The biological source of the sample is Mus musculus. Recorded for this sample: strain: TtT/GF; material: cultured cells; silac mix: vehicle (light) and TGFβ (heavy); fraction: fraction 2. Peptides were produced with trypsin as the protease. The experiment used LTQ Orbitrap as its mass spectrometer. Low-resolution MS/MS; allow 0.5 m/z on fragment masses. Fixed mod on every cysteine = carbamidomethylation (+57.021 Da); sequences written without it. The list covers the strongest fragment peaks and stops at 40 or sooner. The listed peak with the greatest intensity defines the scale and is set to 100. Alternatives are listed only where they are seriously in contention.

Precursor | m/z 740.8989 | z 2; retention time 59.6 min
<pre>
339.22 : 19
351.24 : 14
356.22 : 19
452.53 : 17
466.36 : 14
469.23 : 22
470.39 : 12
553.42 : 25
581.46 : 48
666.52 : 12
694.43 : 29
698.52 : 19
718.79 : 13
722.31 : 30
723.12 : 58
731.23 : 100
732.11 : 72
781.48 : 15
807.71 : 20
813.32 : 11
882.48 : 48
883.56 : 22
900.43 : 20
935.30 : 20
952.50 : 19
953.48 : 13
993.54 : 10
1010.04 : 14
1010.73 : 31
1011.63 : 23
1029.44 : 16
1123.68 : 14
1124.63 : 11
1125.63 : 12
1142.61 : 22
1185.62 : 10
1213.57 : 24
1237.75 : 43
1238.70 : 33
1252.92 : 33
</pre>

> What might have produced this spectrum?
VESTEQLIEIASR(+6.02), probability 99%

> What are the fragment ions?
m/z 339.22: y3
m/z 452.53: y4
m/z 581.46: y5
m/z 694.43: y6
m/z 807.71: y7
m/z 1252.92: y11
m/z 900.43: b8
m/z 1029.44: b9
m/z 1142.61: b10
m/z 1213.57: b11
m/z 882.48: b8-H2O
m/z 1125.63: b10-NH3
m/z 1185.62: a11
m/z 883.56: b8-H2O isotope

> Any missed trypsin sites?
No missed cleavages.

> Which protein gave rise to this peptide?
Laminin subunit gamma-1 (Lamc1, P02468), residues 1136 to 1148.